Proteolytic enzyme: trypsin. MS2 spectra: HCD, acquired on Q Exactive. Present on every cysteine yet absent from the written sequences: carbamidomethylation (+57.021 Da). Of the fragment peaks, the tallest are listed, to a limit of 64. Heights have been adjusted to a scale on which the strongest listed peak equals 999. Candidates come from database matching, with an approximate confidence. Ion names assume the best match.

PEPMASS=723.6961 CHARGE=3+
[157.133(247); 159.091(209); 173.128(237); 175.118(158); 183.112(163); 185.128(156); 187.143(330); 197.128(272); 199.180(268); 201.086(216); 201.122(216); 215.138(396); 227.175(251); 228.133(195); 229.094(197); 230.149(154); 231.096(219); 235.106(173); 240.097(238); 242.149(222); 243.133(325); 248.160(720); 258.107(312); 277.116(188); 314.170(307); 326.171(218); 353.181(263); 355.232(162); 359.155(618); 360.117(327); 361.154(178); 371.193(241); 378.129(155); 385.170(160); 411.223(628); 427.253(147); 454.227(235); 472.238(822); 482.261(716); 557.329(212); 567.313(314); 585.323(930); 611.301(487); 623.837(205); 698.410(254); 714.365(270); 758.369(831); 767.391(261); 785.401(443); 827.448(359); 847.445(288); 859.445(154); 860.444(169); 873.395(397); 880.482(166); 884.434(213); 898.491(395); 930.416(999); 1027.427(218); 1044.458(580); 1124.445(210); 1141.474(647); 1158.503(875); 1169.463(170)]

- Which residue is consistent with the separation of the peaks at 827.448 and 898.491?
  That is a gap of 71.043, so it matches alanine (A) (residue mass 71.037).

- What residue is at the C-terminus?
  Residue: lysine (K).

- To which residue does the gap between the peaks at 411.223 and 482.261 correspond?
  The gap amounts to 71.038; the matching residue is alanine (A) at residue mass 71.037.

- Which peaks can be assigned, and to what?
  248.16: y2 +TK, 411.22: y3 +Y, 482.26: y4 +A, 611.30: y5 +E, 758.37: y6 +F, 873.40: y7 +D, 930.42: y8 +G, 1044.46: y9 +N, 1158.50: y10 +N, 215.14: b2 +IT, 472.24: b4 +EQ, 585.32: b5 +L, 698.41: b6 +I, 827.45: b7 +E, 898.49: b8 +A, 230.15: y2-H2O, 1027.43: y9-NH3, 1141.47: y10-NH3, 197.13: b2-H2O, 326.17: b3-H2O, 454.23: b4-H2O, 567.31: b5-H2O, 880.48: b8-H2O, 187.14: a2, 557.33: a5, 157.13: int AI-CO, 185.13: int AI, 199.18: int LI-CO, 201.09: int EA, 227.18: int LI, 228.13: int IN, 229.09: int NN, 231.10: int TE, 235.11: int AY, 240.10: int EQ-H2O, 242.15: int QL, 243.13: int IE, 258.11: int EQ, 277.12: int FE, 314.17: int IEA, 353.18: int EQL-H2O, 355.23: int QLI, 359.16: int TEQ, 371.19: int EQL, 427.25: int LIEA

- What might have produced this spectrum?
    ITEQLIEAINNGDFEAYTK [high, 99%]